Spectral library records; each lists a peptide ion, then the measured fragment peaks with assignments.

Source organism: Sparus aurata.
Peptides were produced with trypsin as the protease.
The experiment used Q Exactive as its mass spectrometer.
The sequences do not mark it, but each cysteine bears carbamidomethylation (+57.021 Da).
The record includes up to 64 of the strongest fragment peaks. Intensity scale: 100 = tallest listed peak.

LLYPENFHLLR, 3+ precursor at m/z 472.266
101.071 5
102.055 8 imm. E
104.053 7
110.071 26 imm. H
120.080 37 imm. F
129.102 24
130.065 7
130.086 14
131.117 4
136.075 54 imm. Y
143.117 7
147.112 22
159.091 5
159.112 6
169.133 4
171.112 4
173.128 4
175.118 23 y1
183.112 5
185.164 6
187.143 5
197.128 6
199.106 14 int. PE-CO
199.179 100 a2
200.138 4
201.122 10
207.112 11
227.101 11 int. PE
227.174 37 b2
229.117 4
233.127 4
234.143 8
242.148 11
244.164 4
249.158 5
260.195 4
288.201 7 y2
341.143 7 int. PEN
360.246 5
361.217 7
370.206 6
384.258 4 y3-NH3
401.285 12 y3
404.248 5
405.222 4
456.246 4
464.750 4 y7++
474.300 11
475.283 15
495.762 4
497.341 5
505.267 5
513.277 40 y8++
538.343 14 y4
586.318 6
595.311 4
603.341 12
605.340 7
685.408 8 y5
716.426 34
799.452 24 y6
928.495 22 y7
939.463 4
1025.547 13 y8
Conf.: firm, 99%